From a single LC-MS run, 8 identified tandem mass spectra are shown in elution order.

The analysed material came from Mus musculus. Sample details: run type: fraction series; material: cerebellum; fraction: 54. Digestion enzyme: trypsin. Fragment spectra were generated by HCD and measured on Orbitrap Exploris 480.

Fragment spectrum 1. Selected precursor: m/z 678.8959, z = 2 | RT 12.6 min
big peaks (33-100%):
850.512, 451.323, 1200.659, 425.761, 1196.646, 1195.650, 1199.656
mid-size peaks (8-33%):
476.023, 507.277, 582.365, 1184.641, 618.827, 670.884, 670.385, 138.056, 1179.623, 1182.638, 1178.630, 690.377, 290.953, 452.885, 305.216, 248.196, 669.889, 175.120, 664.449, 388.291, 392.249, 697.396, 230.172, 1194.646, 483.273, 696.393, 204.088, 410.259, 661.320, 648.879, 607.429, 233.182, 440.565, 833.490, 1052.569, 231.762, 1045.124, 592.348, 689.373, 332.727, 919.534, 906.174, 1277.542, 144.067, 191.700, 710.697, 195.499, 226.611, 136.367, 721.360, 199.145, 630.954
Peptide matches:
1) [TMTpro]-SDGEGK[TMTpro]R [90%]
Theoretical neutral mass: 1355.7654 Da | Explained intensity: 28% | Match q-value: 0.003 | Neutral mass: 1355.777 Da | Order not fixed by the main ion series: G3-E4
Fragment annotation:
- 175.12: y1 +R
- 607.43: y2 +K[TMTpro]
- 664.45: y3 +G
- 850.51: y5 +GE
- 425.76: y5^2+
- 483.27: y6^2+ +D
- 392.25: b1 +[TMTpro]-S
- 507.28: b2 +D
- 833.49: y5-NH3
- 669.89: precursor-H2O^2+
- 670.39: precursor-NH3^2+
- 305.22: whole tag
- 670.88: precursor-NH3^2+ isotope

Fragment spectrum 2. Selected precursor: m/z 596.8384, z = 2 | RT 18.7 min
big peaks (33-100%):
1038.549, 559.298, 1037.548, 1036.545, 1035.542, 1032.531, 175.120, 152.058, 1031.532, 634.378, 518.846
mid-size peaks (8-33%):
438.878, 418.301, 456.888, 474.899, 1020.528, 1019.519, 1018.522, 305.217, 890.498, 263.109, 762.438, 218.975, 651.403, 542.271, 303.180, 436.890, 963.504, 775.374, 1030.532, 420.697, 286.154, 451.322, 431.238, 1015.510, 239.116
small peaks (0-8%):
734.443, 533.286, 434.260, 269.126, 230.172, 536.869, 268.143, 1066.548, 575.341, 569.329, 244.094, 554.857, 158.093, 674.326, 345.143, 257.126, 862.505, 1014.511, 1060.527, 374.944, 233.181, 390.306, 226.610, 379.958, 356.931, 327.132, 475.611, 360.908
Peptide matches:
1) [TMTpro]-LTDQQQR [99%]
Theoretical neutral mass: 1191.6532 Da | Explained intensity: 28% | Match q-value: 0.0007 | Protein's organism: Mus musculus | Neutral mass: 1191.662 Da | Order not fixed by the main ion series: none
Fragment annotation:
- 175.12: y1 +R
- 303.18: y2 +Q
- 431.24: y3 +Q
- 559.30: y4 +Q
- 674.33: y5 +D
- 775.37: y6 +T
- 418.30: b1 +[TMTpro]-L
- 634.38: b3 +TD
- 762.44: b4 +Q
- 890.50: b5 +Q
- 158.09: y1-NH3
- 286.15: y2-NH3
- 542.27: y4-NH3
- 390.31: a1
- 734.44: a4
- 862.51: a5
- 327.13: internal TDQ-H2O
- 345.14: internal TDQ
- 305.22: whole tag

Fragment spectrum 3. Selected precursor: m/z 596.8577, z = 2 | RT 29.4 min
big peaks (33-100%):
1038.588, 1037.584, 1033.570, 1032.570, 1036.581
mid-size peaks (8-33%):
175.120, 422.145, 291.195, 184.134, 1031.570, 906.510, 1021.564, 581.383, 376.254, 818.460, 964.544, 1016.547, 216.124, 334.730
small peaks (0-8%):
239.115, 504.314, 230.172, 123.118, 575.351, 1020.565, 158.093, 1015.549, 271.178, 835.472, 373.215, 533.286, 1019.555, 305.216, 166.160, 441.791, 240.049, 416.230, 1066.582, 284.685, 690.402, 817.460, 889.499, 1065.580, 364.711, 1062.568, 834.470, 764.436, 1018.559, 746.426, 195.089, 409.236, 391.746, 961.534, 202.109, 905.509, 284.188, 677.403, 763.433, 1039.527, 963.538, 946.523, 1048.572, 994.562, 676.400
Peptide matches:
1) [TMTpro]-AQATSAALR [90%]
Theoretical neutral mass: 1191.6896 Da | Explained intensity: 14% | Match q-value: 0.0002 | Neutral mass: 1191.701 Da | Order not fixed by the main ion series: none
Fragment annotation:
- 175.12: y1 +R
- 817.46: y8
- 409.24: y8^2+
- 376.25: b1 +[TMTpro]-A
- 504.31: b2 +Q
- 575.35: b3 +A
- 676.40: b4 +T
- 763.43: b5 +S
- 834.47: b6 +A
- 905.51: b7 +A
- 158.09: y1-NH3
- 271.18: y2-NH3
- 305.22: whole tag

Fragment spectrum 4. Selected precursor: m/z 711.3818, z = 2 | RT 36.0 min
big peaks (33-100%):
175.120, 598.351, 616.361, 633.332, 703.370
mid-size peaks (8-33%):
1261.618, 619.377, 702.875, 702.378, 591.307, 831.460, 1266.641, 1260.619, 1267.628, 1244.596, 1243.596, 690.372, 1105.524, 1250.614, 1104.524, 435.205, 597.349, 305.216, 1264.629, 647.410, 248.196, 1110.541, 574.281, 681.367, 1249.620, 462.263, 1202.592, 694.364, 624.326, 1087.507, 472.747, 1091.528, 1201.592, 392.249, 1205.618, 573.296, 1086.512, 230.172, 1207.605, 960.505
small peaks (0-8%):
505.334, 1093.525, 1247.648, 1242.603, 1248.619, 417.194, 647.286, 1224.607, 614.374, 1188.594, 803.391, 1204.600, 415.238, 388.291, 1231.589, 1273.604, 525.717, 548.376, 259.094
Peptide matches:
1) [TMTpro]-SLNPDEMRR [99%]
Theoretical neutral mass: 1420.7417 Da | Explained intensity: 35% | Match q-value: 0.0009 | Protein's organism: Mus musculus | Neutral mass: 1420.749 Da | Order not fixed by the main ion series: P4-D5, M7-R8
Fragment annotation:
- 175.12: y1 +R
- 462.26: y3 +MR
- 591.31: y4 +E
- 803.39: y6 +PD
- 392.25: b1 +[TMTpro]-S
- 505.33: b2 +L
- 619.38: b3 +N
- 831.46: b5 +PD
- 960.51: b6 +E
- 1247.65: b8 +MR
- 624.33: b8^2+
- 573.30: y4-H2O
- 574.28: y4-NH3
- 702.38: precursor-H2O^2+
- 702.88: precursor-NH3^2+
- 417.19: internal EMR
- 305.22: whole tag
- 703.37: precursor-NH3^2+ isotope

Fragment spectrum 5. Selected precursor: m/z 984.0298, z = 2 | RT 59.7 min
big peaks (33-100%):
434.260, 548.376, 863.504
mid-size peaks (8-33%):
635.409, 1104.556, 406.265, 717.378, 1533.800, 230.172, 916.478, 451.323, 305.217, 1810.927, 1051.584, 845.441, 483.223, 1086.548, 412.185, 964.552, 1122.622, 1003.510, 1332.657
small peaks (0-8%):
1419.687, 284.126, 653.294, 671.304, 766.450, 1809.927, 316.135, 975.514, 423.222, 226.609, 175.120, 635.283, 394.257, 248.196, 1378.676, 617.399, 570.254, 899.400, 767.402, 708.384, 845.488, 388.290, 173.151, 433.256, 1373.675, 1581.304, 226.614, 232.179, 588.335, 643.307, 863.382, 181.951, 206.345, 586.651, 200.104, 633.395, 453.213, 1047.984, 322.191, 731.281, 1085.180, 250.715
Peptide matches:
1) [TMTpro]-EPGEQASTPMSPK[TMTpro] [99%]
Theoretical neutral mass: 1966.0327 Da | Explained intensity: 79% | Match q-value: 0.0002 | Protein's organism: Mus musculus | Neutral mass: 1966.045 Da | Order not fixed by the main ion series: P2-G3
Fragment annotation:
- 451.32: y1 +K[TMTpro]
- 548.38: y2 +P
- 635.41: y3 +S
- 766.45: y4 +M
- 863.50: y5 +P
- 964.55: y6 +T
- 1051.58: y7 +S
- 1122.62: y8 +A
- 1533.80: y12
- 767.40: y12^2+
- 434.26: b1 +[TMTpro]-E
- 588.34: b3 +PG
- 717.38: b4 +E
- 845.44: b5 +Q
- 916.48: b6 +A
- 1003.51: b7 +S
- 1104.56: b8 +T
- 1332.66: b10 +PM
- 1419.69: b11 +S
- 617.40: y3-H2O
- 845.49: y5-H2O
- 1086.55: b8-H2O
- 406.27: a1
- 975.51: precursor-NH3^2+
- 200.10: internal QA
- 284.13: internal PGE
- 316.14: internal PMS
- 412.19: internal PGEQ
- 483.22: internal PGEQA
- 570.25: internal PGEQAS
- 305.22: whole tag

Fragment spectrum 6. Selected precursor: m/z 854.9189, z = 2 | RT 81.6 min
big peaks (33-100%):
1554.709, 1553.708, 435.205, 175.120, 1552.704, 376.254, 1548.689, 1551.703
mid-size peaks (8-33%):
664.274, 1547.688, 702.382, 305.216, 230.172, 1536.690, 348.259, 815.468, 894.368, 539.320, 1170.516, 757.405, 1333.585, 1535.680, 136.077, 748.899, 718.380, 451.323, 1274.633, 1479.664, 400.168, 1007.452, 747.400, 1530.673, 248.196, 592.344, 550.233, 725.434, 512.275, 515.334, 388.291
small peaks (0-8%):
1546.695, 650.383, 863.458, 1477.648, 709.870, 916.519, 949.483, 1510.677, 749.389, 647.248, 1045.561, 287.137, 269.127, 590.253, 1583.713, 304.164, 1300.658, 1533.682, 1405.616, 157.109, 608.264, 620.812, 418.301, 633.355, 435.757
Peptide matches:
1) [TMTpro]-AYYLTENDMER [99%]
Theoretical neutral mass: 1707.8099 Da | Explained intensity: 39% | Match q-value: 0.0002 | Protein's organism: Mus musculus | Neutral mass: 1707.823 Da | Order not fixed by the main ion series: none
Fragment annotation:
- 175.12: y1 +R
- 304.16: y2 +E
- 435.21: y3 +M
- 550.23: y4 +D
- 664.27: y5 +N
- 894.37: y7 +TE
- 1007.45: y8 +L
- 1170.52: y9 +Y
- 1333.59: y10 +Y
- 376.25: b1 +[TMTpro]-A
- 539.32: b2 +Y
- 702.38: b3 +Y
- 815.47: b4 +L
- 916.52: b5 +T
- 1045.56: b6 +E
- 1274.63: b8 +ND
- 157.11: y1-H2O
- 287.14: y2-NH3
- 647.25: y5-NH3
- 348.26: a1
- 136.08: imm Y
- 305.22: whole tag

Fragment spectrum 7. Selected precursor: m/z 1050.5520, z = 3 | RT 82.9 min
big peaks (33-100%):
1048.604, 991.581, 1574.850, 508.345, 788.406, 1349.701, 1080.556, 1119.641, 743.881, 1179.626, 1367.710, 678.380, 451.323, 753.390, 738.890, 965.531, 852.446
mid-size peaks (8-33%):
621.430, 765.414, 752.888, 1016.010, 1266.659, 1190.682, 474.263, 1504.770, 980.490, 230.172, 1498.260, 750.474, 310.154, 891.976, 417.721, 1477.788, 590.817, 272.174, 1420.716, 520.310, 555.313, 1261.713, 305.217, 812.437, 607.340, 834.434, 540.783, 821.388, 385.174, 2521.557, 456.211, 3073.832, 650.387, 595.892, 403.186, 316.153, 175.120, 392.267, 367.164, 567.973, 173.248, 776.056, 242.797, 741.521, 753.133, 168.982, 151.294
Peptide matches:
1) [TMTpro]-SQSASSIDVSTHAPSEAAAGPGSELGK[TMTpro] [99%]
Theoretical neutral mass: 3148.6133 Da | Explained intensity: 78% | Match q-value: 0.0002 | Protein's organism: Mus musculus | Neutral mass: 3148.634 Da | Order not fixed by the main ion series: S1-Q2, S15-E16, P21-S23
Fragment annotation:
- 451.32: y1 +K[TMTpro]
- 508.35: y2 +G
- 621.43: y3 +L
- 750.47: y4 +E
- 991.58: y7 +PGS
- 1048.60: y8 +G
- 1119.64: y9 +A
- 1190.68: y10 +A
- 1261.71: y11 +A
- 1477.79: y13 +SE
- 1574.85: y14 +P
- 891.98: y16^2+ +HA
- 520.31: b2 +[TMTpro]-SQ
- 607.34: b3 +S
- 678.38: b4 +A
- 765.41: b5 +S
- 852.45: b6 +S
- 965.53: b7 +I
- 1080.56: b8 +D
- 1179.63: b9 +V
- 1266.66: b10 +S
- 1367.71: b11 +T
- 1504.77: b12 +H
- 752.89: b12^2+
- 788.41: b13^2+ +A
- 980.49: b17^2+
- 1016.01: b18^2+ +A
- 834.43: b6-H2O
- 1349.70: b11-H2O
- 743.88: b12-H2O^2+
- 650.39: a4
- 310.15: internal THA
- 316.15: internal SID
- 385.17: internal APSE
- 403.19: internal SSID
- 456.21: internal PSEAA
- 305.22: whole tag
- 753.39: b12^2+ isotope

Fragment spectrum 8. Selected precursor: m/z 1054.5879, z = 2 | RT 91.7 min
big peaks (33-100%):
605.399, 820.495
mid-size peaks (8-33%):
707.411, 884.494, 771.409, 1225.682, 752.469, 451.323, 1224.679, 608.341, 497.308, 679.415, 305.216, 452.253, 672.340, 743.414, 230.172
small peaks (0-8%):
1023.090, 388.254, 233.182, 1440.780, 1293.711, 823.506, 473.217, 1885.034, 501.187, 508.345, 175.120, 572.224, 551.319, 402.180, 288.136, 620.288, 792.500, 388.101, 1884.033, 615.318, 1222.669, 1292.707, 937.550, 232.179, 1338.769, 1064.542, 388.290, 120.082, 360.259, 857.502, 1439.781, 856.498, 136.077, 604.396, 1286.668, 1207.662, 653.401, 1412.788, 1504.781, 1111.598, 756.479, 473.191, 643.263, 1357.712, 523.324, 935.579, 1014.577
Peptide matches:
1) [TMTpro]-HGSANINDRSMLGK[TMTpro] [90%]
Theoretical neutral mass: 2107.1454 Da | Explained intensity: 27% | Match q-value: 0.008 | Protein's organism: Mus musculus | Neutral mass: 2107.161 Da | Order not fixed by the main ion series: H1-N5, N7-S10, M11-L12
Fragment annotation:
- 451.32: y1 +K[TMTpro]
- 508.35: y2 +G
- 752.47: y4 +ML
- 1224.68: y8
- 771.41: b5
- 884.49: b6 +I
- 604.40: y3-NH3
- 1207.66: y8-NH3
- 743.41: a5
- 856.50: a6
- 305.22: whole tag
- 857.50: a6 isotope
- 1225.68: y8 isotope